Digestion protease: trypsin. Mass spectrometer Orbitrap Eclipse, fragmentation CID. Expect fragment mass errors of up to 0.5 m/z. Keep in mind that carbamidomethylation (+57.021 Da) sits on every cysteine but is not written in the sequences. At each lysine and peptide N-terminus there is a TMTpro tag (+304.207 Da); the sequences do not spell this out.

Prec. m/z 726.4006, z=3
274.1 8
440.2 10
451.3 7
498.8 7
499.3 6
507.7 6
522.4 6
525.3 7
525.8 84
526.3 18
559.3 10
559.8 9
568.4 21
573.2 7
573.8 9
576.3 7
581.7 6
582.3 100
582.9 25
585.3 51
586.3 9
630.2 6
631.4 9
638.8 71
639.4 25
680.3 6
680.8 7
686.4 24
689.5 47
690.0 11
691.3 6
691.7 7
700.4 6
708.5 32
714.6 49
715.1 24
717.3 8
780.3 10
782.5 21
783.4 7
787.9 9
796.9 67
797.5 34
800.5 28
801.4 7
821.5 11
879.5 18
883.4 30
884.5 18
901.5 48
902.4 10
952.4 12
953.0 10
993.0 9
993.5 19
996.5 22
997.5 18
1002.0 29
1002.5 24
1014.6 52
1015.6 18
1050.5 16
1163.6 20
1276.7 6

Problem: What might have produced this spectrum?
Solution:
* AAEFGVNGIITNTPDVVR (prob. 99%)

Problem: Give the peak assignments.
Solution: b9++ 582.3, b8++ 525.8, b10++ 638.8, b13++ 796.9, y9 1014.6, y5 585.3, y8 901.5, b11++ 689.5, y8-H2O 883.4, b17++ 1002.0, y7 800.5, y6 686.4, y9-H2O 996.5, y7-H2O 782.5, b9 1163.6, b7 993.5, b6 879.5, y9 13C 1015.6, b8 1050.5, b16++ 952.4, b5 780.3, b6++ 440.2, y8 13C 902.4, y5 13C 586.3, b13-H2O++ 787.9, y2 274.1, y9-H2O++ 498.8, y8++ 451.3, b9-H2O++ 573.2, b3 576.3, b11-H2O++ 680.3, b10 1276.7, y9++ 507.7

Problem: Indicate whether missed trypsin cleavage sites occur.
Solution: None.

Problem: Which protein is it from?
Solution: Glycerophosphoryl diester phosphodiesterase (KY5_1899, A0A291Q610), residues 275 to 292.

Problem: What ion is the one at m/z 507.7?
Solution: m/z 507.7 is due to y9++, that is, the last 9 residues (ITNTPDVVR), charge 2+.